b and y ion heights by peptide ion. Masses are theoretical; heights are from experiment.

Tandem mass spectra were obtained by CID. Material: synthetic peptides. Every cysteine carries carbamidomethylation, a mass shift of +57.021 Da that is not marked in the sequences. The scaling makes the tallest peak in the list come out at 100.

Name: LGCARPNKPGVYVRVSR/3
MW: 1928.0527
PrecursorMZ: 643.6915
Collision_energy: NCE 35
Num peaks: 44
259.164 1 y4²⁺
262.151 2 y2
308.698 4 y5²⁺
328.171 1 b6²⁺
331.143 10 b3
361.219 9 y3
385.192 2 b7²⁺
390.230 5 y6²⁺
402.181 5 b4
439.764 5 y7²⁺
449.240 4 b8²⁺
468.275 5 y8²⁺
516.801 68 y9²⁺
517.320 68 y4
526.277 3 b10²⁺
558.282 36 b5
575.811 19 b11²⁺
580.849 10 y10²⁺
616.389 15 y5
637.870 100 y11²⁺
655.334 3 b6
657.343 6 b12²⁺
686.396 91 y12²⁺
706.877 4 b13²⁺
764.447 6 y13²⁺
769.377 24 b7
779.452 15 y6
784.928 29 b14²⁺
799.966 4 y14²⁺
834.462 11 b15²⁺
877.978 42 b16²⁺
878.521 42 y7
879.981 11 y15²⁺
897.472 69 b8
908.492 8 y16²⁺
935.542 7 y8
994.525 1 b9
1032.595 11 y9
1051.547 1 b10
1150.615 3 b11
1160.690 1 y10
1313.678 1 b12
1371.786 1 y12
1412.747 1 b13

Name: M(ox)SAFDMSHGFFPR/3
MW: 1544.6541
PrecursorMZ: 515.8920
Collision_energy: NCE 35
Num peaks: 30
175.119 2 y1
210.124 1 y3²⁺
235.075 19 b2
272.172 5 y2
306.112 9 b3
312.169 1 y5²⁺
380.698 14 y6²⁺
419.240 6 y3
424.214 14 y7²⁺
453.180 9 b4
462.173 2 b8²⁺
489.734 43 y8²⁺
490.684 20 b9²⁺
547.248 32 y9²⁺
564.218 2 b10²⁺
566.309 4 y4
568.207 11 b5
620.782 58 y10²⁺
623.330 13 y5
656.301 100 y11²⁺
686.278 1 b12²⁺
699.817 42 y12²⁺
760.389 4 y6
786.280 1 b7
847.421 3 y7
978.461 1 y8
980.360 1 b9
1093.488 1 y9
1127.428 1 b10
1274.497 1 b11

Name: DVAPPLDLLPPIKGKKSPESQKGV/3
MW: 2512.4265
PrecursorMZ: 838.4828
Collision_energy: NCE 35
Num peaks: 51
286.140 2 b3
303.203 1 y3
324.172 1 y6²⁺
383.193 1 b4
416.214 1 y8²⁺
431.261 1 y4
480.245 1 b5
480.261 1 y9²⁺
518.293 2 y5
544.309 1 y10²⁺
572.820 1 y11²⁺
593.329 2 b6
636.867 2 y12²⁺
647.336 1 y6
685.408 37 b13²⁺
693.409 1 y13²⁺
708.356 1 b7
777.966 1 b15²⁺
790.462 30 y15²⁺
821.440 6 b8
831.421 1 y8
842.014 1 b16²⁺
847.004 6 y16²⁺
885.530 1 b17²⁺
903.546 16 y17²⁺
934.524 5 b9
959.516 3 y9
961.060 15 y18²⁺
998.578 3 b19²⁺
1017.602 3 y19²⁺
1031.577 1 b10
1042.094 1 b20²⁺
1066.128 50 y20²⁺
1087.611 1 y10
1106.123 4 b21²⁺
1114.654 100 y21²⁺
1128.630 1 b11
1144.632 2 y11
1150.173 30 y22²⁺
1170.170 1 b22²⁺
1198.681 1 b23²⁺
1199.707 1 y23²⁺
1241.714 1 b12
1272.727 1 y12
1369.809 1 b13
1385.811 1 y13
1426.830 1 b14
1482.864 1 y14
1554.925 1 b15
1579.917 1 y15
1806.085 1 y17

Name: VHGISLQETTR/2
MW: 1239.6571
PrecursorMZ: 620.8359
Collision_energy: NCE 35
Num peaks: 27
175.119 1 y1
237.135 30 b2
276.167 2 y2
294.156 12 b3
304.182 1 b6²⁺
317.661 1 y5²⁺
368.211 1 b7²⁺
374.203 1 y6²⁺
377.214 3 y3
407.240 11 b4
474.261 1 y8²⁺
483.256 1 b9²⁺
494.272 3 b5
506.257 5 y4
533.780 1 b10²⁺
571.302 51 y10²⁺
607.356 5 b6
634.315 7 y5
735.415 3 b7
747.400 8 y6
834.432 42 y7
864.457 3 b8
947.516 10 y8
965.505 1 b9
1004.537 100 y9
1066.553 1 b10
1141.596 1 y10

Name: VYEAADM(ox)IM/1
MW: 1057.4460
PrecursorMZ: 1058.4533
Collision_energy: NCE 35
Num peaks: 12
392.182 1 b3
410.178 3 y3
463.219 2 b4
525.205 4 y4
534.256 4 b5
596.242 4 y5
649.283 8 b6
667.279 11 y6
796.318 44 b7
796.322 44 y7
909.402 100 b8
959.385 1 y8

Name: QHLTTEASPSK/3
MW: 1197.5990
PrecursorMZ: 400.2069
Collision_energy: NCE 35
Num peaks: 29
133.566 1 b2²⁺
147.113 2 y1
166.102 2 y3²⁺
209.618 6 y4²⁺
234.145 2 y2
240.632 3 b4²⁺
245.137 12 y5²⁺
266.125 1 b2
291.156 14 b5²⁺
309.658 12 y6²⁺
331.198 41 y3
355.677 97 b6²⁺
360.182 29 y7²⁺
391.196 92 b7²⁺
410.706 4 y8²⁺
418.230 55 y4
434.712 28 b8²⁺
467.248 2 y9²⁺
480.257 35 b4
483.238 2 b9²⁺
489.267 100 y5
526.754 3 b10²⁺
581.304 14 b5
618.309 25 y6
710.347 10 b6
719.357 2 y7
781.384 2 b7
820.405 1 y8
868.416 1 b8